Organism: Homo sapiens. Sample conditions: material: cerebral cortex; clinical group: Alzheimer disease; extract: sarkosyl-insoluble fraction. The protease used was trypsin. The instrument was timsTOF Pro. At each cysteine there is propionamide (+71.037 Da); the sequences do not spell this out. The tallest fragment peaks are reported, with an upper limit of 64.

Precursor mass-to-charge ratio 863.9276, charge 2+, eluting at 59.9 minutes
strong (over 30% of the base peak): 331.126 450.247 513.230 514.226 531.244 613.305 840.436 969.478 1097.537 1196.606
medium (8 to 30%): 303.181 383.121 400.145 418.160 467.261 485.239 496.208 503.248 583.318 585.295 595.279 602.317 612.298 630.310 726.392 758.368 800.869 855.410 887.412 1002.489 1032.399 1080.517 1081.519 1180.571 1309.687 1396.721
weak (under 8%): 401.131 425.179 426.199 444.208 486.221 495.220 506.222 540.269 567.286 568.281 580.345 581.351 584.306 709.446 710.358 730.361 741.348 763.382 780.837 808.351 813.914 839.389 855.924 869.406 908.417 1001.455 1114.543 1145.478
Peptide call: SNESLVQENLYFQR
How sure: very strong, 99%
Share of listed intensity explained: 73%; Cleavage: one end was not made by the enzyme; Stretches of unproven order: S1-N2, Q13-R14
Ions assigned: 303.181 (y2); 331.126 (b3); 400.145 (b4-H2O); 401.131 (b4-NH3); 418.160 (b4); 444.208 (internal NESL); 450.247 (y3); 485.239 (y7++); 503.248 (a5); 513.230 (b5-H2O); 531.244 (b5); 540.269 (y8-H2O++); 602.317 (a6); 612.298 (b6-H2O); 613.305 (y4); 630.310 (b6); 726.392 (y5); 741.348 (b7-NH3); 758.368 (b7); 763.382 (y12++); 840.436 (y6); 855.410 (p-NH3++); 869.406 (b8-H2O); 887.412 (b8); 969.478 (y7); 1001.455 (b9); 1080.517 (y8-NH3); 1081.519 (y8-NH3 isotope); 1097.537 (y8); 1114.543 (b10); 1196.606 (y9); 1309.687 (y10); 1396.721 (y11)